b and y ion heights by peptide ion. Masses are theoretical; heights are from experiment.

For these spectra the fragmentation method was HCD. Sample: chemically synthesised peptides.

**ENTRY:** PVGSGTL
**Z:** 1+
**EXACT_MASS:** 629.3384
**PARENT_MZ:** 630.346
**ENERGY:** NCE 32
| m/z | intensidad [%] | asignación |
| ----- | ----- | ----- |
| 132.102 | 6 | y1 |
| 197.128 | 97 | b2 |
| 233.150 | 33 | y2 |
| 254.150 | 100 | b3 |
| 290.171 | 16 | y3 |
| 341.182 | 82 | b4 |
| 377.203 | 8 | y4 |
| 398.203 | 70 | b5 |
| 434.225 | 56 | y5 |
| 499.251 | 47 | b6 |
| 533.293 | 35 | y6 |

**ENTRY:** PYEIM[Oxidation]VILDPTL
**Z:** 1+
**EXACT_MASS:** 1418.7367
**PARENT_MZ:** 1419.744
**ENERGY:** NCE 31
| m/z | intensidad [%] | asignación |
| ----- | ----- | ----- |
| 261.123 | 25 | b2 |
| 330.202 | 8 | y3 |
| 390.166 | 94 | b3 |
| 445.229 | 4 | y4 |
| 503.250 | 53 | b4 |
| 650.285 | 86 | b5 |
| 749.354 | 100 | b6 |
| 862.438 | 50 | b7 |
| 975.522 | 12 | b8 |
| 1090.549 | 21 | b9 |

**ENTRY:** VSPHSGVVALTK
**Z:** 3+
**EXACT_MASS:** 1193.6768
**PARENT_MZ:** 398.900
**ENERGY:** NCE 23
| m/z | intensidad [%] | asignación |
| ----- | ----- | ----- |
| 147.113 | 2 | y1 |
| 187.108 | 21 | b2 |
| 248.160 | 5 | y2 |
| 266.179 | 3 | y5++ |
| 332.674 | 1 | b7++ |
| 361.245 | 4 | y3 |
| 432.282 | 12 | y4 |
| 456.269 | 57 | y9++ |
| 504.795 | 100 | y10++ |
| 531.350 | 8 | y5 |
| 548.311 | 55 | y11++ |
| 565.273 | 3 | b6 |
| 630.419 | 1 | y6 |
| 664.341 | 7 | b7 |
| 687.440 | 4 | y7 |
| 763.410 | 1 | b8 |
| 774.472 | 12 | y8 |
| 911.531 | 2 | y9 |

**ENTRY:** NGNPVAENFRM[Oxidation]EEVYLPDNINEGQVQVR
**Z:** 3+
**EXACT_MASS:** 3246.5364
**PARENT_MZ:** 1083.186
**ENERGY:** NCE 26
| m/z | intensidad [%] | asignación |
| ----- | ----- | ----- |
| 172.072 | 6 | b2 |
| 175.119 | 4 | y1 |
| 274.187 | 2 | y2 |
| 286.115 | 12 | b3 |
| 402.246 | 7 | y3 |
| 482.236 | 1 | b5 |
| 501.314 | 4 | y4 |
| 553.273 | 2 | b6 |
| 629.373 | 2 | y5 |
| 684.847 | 52 | y12++ |
| 686.394 | 13 | y6 |
| 741.389 | 14 | y13++ |
| 752.828 | 22 | b13++ |
| 802.362 | 30 | b14++ |
| 815.437 | 6 | y7 |
| 822.921 | 1 | y14++ |
| 883.894 | 19 | b15++ |
| 929.480 | 24 | y8 |
| 940.436 | 7 | b16++ |
| 1042.564 | 6 | y9 |
| 1075.015 | 2 | y18++ |
| 1156.607 | 9 | y10 |
| 1271.634 | 5 | y11 |
| 1283.621 | 4 | y21++ |
| 1348.143 | 4 | y22++ |
| 1368.687 | 100 | y12 |
| 1383.661 | 5 | y23++ |
| 1481.722 | 24 | y25++ |
| 1504.649 | 1 | b13 |
| 1603.717 | 3 | b14 |
| 1644.834 | 6 | y14 |
| 1766.780 | 2 | b15 |
| 1879.864 | 10 | b16 |